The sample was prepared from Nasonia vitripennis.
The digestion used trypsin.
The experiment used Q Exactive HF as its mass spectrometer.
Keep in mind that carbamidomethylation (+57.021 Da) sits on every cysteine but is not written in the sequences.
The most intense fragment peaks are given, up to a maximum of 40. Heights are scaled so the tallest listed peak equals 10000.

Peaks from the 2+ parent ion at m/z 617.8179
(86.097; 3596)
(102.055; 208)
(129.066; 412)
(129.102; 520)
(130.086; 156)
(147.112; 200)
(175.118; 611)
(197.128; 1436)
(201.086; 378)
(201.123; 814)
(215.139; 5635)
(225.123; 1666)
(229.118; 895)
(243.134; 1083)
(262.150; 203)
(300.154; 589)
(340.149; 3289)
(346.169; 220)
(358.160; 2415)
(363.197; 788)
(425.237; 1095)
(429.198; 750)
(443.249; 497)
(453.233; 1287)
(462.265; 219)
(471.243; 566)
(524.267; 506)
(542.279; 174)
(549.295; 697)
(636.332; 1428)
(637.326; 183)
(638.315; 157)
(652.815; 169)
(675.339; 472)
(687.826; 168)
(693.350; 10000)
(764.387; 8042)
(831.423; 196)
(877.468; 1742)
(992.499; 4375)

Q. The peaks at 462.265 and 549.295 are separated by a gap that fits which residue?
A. The step is 87.030; serine (S) has residue mass 87.032 and matches it.

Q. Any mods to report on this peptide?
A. No modifications to list.

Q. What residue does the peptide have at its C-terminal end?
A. That is arginine (R).

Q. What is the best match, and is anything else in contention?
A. EIDLAGSSVTSR
Certainty: confident, 99%

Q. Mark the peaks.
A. 693.350 y7; 764.387 y8; 215.139 a2; 992.499 y10; 86.097 imm L/I; 340.149 b3-H2O; 358.160 b3; 877.468 y9; 225.123 b2-H2O; 636.332 y6; 453.233 b4-H2O; 243.134 b2; 229.118 internal-ID; 201.123 internal-VT; 363.197 y3; 549.295 y5; 175.118 y1; 300.154 internal-DLA; 471.243 b4; 524.267 b5-H2O; 443.249 a4; 675.339 y7-H2O; 129.066 internal-AG; 346.169 y3-NH3; 462.265 y4; 102.055 a1; 262.150 y2; 542.279 b5

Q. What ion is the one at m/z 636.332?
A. m/z 636.332 is y6: the last 6 residues (SSVTSR), charge 1+.

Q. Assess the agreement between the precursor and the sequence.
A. The expected m/z is 617.8173, making the error +0.9 ppm.

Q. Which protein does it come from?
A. Uncharacterized protein (A0A7M7LUL0), residues 506 to 517 (other genes whose proteins hold it: 8).